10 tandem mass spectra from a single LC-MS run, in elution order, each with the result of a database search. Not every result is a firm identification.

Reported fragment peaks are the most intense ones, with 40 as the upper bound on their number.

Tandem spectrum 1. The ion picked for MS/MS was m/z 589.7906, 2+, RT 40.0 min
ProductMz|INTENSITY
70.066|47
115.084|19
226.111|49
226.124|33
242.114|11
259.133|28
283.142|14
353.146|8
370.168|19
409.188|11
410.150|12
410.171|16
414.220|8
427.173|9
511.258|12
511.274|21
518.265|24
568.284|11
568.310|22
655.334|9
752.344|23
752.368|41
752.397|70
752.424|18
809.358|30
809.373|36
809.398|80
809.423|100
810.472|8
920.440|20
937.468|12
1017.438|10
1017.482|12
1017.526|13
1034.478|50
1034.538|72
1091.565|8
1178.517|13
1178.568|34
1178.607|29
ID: no confident match

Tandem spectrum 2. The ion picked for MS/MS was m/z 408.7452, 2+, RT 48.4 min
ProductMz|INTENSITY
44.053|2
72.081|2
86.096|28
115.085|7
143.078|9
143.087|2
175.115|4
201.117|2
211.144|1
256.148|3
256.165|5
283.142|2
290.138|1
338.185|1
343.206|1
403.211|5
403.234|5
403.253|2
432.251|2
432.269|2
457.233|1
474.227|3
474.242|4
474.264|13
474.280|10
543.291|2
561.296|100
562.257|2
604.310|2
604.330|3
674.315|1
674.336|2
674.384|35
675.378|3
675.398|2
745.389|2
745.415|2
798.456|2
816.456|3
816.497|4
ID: not identified

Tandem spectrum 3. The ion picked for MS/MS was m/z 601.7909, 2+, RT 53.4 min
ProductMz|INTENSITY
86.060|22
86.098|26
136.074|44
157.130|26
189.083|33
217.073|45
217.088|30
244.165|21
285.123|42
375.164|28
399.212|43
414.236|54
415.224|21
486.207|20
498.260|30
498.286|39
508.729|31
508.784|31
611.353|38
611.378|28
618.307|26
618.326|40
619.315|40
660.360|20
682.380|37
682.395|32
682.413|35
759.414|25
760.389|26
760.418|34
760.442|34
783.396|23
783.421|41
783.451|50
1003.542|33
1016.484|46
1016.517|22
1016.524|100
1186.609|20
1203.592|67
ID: no peptide assigned
Seems to contain ions of: EAGYTAIVSHR [z=2] - y3+ 399.212 | y4+ 498.286 | y6+ 682.395 | y7+ 783.451 | y9+ 1003.542

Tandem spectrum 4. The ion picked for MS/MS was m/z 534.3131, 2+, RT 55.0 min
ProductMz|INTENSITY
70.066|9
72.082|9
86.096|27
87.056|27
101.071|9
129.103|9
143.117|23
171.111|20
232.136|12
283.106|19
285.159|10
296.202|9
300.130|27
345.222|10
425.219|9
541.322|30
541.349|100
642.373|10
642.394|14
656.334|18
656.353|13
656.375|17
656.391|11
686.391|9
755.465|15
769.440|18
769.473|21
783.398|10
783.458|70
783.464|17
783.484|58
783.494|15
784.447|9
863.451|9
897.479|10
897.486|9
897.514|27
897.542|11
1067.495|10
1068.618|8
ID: GLNPAQQIVK (confidence 60%)
Fragment matches: imm(P) 70.066 | imm(V) 72.082 | imm(L/I) 86.096 | imm(N) 87.056 | imm(Q) 101.071 | y1-H2O+ 129.103 | a2+ 143.117 | b2+ 171.111 | b3+ 285.159 | y7+ 783.464 | y8+ 897.514

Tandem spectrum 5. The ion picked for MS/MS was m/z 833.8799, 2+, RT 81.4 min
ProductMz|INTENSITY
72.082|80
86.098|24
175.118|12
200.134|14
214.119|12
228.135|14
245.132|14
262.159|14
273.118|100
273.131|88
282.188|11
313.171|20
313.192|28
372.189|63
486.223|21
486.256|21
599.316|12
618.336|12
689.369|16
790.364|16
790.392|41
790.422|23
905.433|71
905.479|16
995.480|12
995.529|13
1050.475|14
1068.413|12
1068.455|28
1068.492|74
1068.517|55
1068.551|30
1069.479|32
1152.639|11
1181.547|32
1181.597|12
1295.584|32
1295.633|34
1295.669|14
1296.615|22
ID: unassigned

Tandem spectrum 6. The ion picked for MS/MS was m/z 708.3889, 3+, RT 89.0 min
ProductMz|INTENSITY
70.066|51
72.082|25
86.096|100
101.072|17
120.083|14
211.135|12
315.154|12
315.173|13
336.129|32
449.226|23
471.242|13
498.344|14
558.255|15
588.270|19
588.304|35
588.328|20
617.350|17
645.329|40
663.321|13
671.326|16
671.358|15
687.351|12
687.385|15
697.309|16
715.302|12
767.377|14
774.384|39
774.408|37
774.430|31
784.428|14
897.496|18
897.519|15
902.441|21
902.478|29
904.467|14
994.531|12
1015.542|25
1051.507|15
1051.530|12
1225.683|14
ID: none found

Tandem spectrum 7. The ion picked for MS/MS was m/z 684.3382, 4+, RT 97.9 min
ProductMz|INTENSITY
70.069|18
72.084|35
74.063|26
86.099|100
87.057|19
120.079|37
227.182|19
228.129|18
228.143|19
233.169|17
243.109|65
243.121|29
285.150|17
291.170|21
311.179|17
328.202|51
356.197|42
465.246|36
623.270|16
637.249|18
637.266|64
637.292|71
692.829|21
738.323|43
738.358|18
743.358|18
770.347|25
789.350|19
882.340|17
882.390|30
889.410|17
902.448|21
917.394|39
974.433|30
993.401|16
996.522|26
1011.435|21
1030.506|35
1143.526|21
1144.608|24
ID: AGNIILFFDEIHQIIGAGSTGDSSGSK (confidence 90%)
Stretches of unproven order: A1-N3, I5-A17, G18-S19, G21-D22, G25-S26
Fragment matches: y1++ 74.063 | imm(L/I) 86.099 | imm(N) 87.057 | imm(F) 120.079 | b3+ 243.109 | y3+ 291.170 | a4+ 328.202 | b4+ 356.197 | y5+ 465.246 | y7+ 637.266 | y8+ 738.323 | y10+ 882.390 | y12-NH3+ 993.401

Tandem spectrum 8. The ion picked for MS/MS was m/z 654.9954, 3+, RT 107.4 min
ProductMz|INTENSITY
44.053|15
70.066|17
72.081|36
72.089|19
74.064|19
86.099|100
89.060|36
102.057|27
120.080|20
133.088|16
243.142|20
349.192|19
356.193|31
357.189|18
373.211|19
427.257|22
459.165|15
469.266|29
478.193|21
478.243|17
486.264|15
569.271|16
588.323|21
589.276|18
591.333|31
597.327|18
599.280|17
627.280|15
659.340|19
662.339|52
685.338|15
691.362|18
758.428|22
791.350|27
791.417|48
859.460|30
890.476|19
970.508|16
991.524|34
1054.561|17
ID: not identified

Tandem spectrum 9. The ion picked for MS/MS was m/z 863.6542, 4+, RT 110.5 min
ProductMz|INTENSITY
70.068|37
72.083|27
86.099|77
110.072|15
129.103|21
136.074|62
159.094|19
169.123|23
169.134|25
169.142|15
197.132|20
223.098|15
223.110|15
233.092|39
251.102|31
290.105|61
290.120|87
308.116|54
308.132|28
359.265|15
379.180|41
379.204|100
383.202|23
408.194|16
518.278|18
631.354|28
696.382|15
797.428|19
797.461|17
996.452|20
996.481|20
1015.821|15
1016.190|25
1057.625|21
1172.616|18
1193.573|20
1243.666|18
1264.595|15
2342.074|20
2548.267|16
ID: unidentified

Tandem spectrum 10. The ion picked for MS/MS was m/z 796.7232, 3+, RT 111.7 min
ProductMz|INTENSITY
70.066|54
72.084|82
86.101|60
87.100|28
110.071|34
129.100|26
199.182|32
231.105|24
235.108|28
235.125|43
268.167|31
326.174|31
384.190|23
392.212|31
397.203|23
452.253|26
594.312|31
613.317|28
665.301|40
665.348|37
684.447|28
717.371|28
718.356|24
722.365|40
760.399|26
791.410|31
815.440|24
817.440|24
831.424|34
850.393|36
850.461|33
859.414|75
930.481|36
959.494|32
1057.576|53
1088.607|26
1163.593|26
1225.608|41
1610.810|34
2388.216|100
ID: HPDIAMLAVTGGPAVVHQAMTSGK (confidence 90%)
Stretches of unproven order: H1-P2, D3-M6, A8-G12, P13-A14, A19-M20, T21-K24
Fragment matches: imm(P) 70.066 | imm(H) 110.071 | y1-H2O+ 129.100 | b2+ 235.125 | int PAV 268.167 | int PDI 326.174 | y4+ 392.212 | int PDIA 397.203 | y6+ 594.312 | y12++ 613.317 | b6+ 665.301 | y7+ 722.365 | b7-H2O+ 760.399 | b8-H2O+ 831.424 | y8+ 859.414 | b9-H2O+ 930.481 | y10+ 1057.576 | b12+ 1163.593 | y12+ 1225.608 | y17+ 1610.810 | parent+ 2388.216

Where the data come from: Sample conditions: organism: Lactobacillus reuteri; strain: ATCC 23272; material: cell pellet; time: 60 h growth; medium: MRS broth, anaerobic. Proteins were digested with trypsin. Analysis was carried out on TripleTOF 5600.